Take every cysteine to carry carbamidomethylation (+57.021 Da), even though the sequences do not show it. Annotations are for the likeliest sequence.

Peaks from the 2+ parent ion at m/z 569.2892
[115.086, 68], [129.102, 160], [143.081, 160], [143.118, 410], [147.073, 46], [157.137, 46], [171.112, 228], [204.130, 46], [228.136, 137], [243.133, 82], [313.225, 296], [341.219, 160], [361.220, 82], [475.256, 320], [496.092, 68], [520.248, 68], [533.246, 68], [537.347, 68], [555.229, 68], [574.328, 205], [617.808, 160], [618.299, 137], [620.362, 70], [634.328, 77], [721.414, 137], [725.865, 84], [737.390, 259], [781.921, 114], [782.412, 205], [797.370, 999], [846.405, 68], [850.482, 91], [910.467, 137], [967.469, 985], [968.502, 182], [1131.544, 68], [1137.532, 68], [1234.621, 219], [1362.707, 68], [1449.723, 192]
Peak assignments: 129.10 (y1-H2O), 143.12 (a2), 171.11 (b2), 228.14 (b3), 313.23 (a4), 341.22 (b4), 533.25 (y5), 797.37 (y7), 910.47 (y8), 967.47 (y9)
Call: AVGIYTDAEAK
Confidence: 90%
Modifications: none; Formula: C50H80N12O18; Precursor mass error: -6.6 ppm; Intensity explained: 50%; Cleavages seen: 4 of 10; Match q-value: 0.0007; Protein match: Chalcone-flavonone isomerase family protein (CEY00_Acc03848, A0A2R6RTW7); Residues: 121-131; Protein's organism: Actinidia chinensis; Measured neutral mass: 1136.564 Da; Order not fixed by the main ion series: A1-V2, Y5-T6, D7-K11

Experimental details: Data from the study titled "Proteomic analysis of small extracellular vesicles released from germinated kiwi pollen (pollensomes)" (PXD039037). Species sampled: Actinidia chinensis. Extracellular vesicles (pollensomes) were isolated from the medium of kiwi pollen germinated in vitro and profiled by proteomics. The aim was to characterise the vesicle proteome and its markers such as ALIX homolog. Proteolysis was carried out with trypsin. The mass spectrometer was TripleTOF 6600.